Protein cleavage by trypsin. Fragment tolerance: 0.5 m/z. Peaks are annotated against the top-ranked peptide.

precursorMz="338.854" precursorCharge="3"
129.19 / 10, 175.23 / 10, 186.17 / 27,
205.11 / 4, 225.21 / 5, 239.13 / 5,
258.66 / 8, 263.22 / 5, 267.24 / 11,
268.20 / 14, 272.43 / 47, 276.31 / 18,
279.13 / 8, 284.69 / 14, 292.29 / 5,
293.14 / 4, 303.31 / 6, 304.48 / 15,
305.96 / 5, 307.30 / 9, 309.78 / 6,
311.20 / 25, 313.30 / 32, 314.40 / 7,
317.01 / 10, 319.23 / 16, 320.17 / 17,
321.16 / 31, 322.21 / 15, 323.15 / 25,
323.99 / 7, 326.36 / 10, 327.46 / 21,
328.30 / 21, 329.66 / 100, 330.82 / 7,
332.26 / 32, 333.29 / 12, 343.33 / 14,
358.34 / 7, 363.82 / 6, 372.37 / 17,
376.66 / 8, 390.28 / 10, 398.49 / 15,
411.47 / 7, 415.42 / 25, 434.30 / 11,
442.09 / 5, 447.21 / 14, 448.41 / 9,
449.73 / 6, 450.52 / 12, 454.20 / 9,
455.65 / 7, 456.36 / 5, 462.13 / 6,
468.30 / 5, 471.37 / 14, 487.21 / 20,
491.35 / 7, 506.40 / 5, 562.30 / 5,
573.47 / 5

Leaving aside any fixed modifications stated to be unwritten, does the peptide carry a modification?
Nope.

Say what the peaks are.
175.23 y1+
343.33 y3+
471.37 y4+
284.69 y5++
313.30 y6++
415.42 y8++
186.17 b2+
390.28 b4+
225.21 b3-H2O+
272.43 y2+ or b6++
372.37 b8++ or b4-H2O+

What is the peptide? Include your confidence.
GKGFGPQAPR
P(correct): 0.99
Could also be: nothing close

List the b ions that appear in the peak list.
b2 and b4.

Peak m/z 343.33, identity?
Peak m/z 343.33 -> y3+: the last 3 residues (APR), charge 1+.

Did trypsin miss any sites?
The chain stayed uncut after K2, which makes 1.

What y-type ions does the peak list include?
y1, y3, y4, y5, y6 and y8.